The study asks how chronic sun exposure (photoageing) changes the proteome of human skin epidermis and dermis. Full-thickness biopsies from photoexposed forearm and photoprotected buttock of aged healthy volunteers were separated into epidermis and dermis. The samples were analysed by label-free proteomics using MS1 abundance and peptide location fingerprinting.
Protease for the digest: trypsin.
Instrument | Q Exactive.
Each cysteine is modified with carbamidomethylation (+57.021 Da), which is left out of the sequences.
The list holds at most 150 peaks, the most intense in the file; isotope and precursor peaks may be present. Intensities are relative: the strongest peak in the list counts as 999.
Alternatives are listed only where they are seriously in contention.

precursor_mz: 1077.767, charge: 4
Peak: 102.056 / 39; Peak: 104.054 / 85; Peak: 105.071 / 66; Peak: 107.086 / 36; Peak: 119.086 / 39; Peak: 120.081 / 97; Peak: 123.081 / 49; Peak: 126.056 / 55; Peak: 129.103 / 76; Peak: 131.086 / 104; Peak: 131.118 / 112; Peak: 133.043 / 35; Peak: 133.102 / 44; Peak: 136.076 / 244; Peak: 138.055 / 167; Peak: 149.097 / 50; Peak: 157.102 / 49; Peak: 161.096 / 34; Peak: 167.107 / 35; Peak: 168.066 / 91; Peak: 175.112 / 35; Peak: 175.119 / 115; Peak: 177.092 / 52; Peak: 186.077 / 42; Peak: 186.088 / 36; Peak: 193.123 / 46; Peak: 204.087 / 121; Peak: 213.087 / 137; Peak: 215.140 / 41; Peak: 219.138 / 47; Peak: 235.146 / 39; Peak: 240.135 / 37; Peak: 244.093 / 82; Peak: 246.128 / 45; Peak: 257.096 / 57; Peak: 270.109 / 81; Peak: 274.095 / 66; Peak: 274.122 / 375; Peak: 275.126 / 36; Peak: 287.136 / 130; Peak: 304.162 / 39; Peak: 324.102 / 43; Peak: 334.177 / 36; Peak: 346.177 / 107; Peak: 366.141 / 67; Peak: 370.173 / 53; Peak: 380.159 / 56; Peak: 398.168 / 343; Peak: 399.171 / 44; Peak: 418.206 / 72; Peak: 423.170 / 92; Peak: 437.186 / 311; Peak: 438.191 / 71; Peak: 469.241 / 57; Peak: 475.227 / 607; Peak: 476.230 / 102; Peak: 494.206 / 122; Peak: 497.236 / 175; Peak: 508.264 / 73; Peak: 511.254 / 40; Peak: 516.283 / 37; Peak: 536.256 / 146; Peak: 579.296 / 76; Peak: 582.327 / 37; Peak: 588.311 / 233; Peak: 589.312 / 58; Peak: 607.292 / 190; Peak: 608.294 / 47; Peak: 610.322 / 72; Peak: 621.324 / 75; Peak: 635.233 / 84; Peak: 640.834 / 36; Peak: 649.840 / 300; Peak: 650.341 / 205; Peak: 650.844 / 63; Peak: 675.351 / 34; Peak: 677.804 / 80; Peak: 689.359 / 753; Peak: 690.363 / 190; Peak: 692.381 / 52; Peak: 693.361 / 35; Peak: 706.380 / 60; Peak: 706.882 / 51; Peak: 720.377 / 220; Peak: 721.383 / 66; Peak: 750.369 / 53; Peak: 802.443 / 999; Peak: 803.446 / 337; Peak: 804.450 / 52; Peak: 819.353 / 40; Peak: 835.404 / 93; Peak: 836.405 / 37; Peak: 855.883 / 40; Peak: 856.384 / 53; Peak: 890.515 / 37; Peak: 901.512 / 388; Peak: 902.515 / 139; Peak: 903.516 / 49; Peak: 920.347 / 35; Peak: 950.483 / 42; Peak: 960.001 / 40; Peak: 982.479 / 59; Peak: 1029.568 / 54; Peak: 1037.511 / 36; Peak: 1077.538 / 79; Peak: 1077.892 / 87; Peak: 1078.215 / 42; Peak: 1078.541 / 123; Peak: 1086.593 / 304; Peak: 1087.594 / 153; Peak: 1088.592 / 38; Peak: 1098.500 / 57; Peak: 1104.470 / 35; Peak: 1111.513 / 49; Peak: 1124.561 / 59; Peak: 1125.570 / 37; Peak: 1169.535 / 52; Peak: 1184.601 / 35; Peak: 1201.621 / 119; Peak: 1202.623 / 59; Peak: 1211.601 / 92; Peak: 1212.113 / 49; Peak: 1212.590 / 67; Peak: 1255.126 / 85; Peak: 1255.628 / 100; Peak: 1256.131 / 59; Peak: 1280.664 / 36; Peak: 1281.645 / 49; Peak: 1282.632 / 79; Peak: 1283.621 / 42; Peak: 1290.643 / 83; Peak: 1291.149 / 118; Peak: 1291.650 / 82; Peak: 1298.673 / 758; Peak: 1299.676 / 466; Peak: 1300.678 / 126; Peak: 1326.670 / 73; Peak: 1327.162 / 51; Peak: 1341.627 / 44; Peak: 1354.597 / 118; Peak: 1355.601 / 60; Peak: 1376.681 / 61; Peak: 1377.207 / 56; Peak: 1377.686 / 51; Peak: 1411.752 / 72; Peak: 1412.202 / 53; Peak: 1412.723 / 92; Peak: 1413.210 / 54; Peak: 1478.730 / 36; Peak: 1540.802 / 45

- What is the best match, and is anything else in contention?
  LCYVALDFENEMATAASSSSLEKSYELPDGQVITIGNER
Probability: 99%

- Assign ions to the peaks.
  - immonium E, 102.056
- immonium M, 104.054
- immonium F, 120.081
- immonium C(cam), 133.043
- immonium Y, 136.076
- y1, 175.119
- internal GQ, 186.088
- internal PD, 213.087
- internal IT, 215.140
- internal EN, 244.093
- a2, 246.128
- internal PDG, 270.109
- b2, 274.122
- b2 M+1, 275.126
- y2-NH3, 287.136
- y2, 304.162
- internal CY, 324.102
- internal YVA, 334.177
- internal PDGQ, 398.168
- internal PDGQ M+1, 399.171
- y3, 418.206
- internal CYV, 423.170
- b3, 437.186
- b3 M+1, 438.191
- y4, 475.227
- y4 M+1, 476.230
- internal CYVA, 494.206
- internal PDGQV, 497.236
- b4, 536.256
- a5, 579.296
- y5, 588.311
- y5 M+1, 589.312
- b5, 607.292
- b5 M+1, 608.294
- internal PDGQVI, 610.322
- y12-H2O^2, 640.834
- y12^2, 649.840
- y12^2 M+1, 650.341
- y12^2 M+2, 650.844
- y6, 689.359
- y6 M+1, 690.363
- a6, 692.381
- y13^2, 706.380
- y13^2 M+1, 706.882
- b6, 720.377
- b6 M+1, 721.383
- y7, 802.443
- y7 M+1, 803.446
- y7 M+2, 804.450
- b7, 835.404
- b7 M+1, 836.405
- y8, 901.512
- y8 M+1, 902.515
- y8 M+2, 903.516
- y17^2, 960.001
- b8, 982.479
- y9, 1029.568
- y10, 1086.593
- y10 M+1, 1087.594
- y10 M+2, 1088.592
- b9, 1111.513
- y11-NH3, 1184.601
- y11, 1201.621
- y11 M+1, 1202.623
- y22^2, 1211.601
- y22^2 M+1, 1212.113
- y23^2, 1255.126
- y23^2 M+1, 1255.628
- y23^2 M+2, 1256.131
- y12-H2O, 1280.664
- y12-NH3, 1281.645
- y24^2, 1290.643
- y24^2 M+1, 1291.149
- y24^2 M+2, 1291.650
- y12, 1298.673
- y12 M+1, 1299.676
- y12 M+2, 1300.678
- b11, 1354.597
- b11 M+1, 1355.601
- y26^2, 1376.681
- y13, 1411.752
- y27^2, 1412.202
- y14, 1540.802

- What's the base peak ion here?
  The ion at m/z 802.443 is y7, corresponding to the last 7 residues (ITIGNER), charge 1+.

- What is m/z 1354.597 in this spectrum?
  The peak at m/z 1354.597 is b11: the first 11 residues (LCYVALDFENE), charge 1+.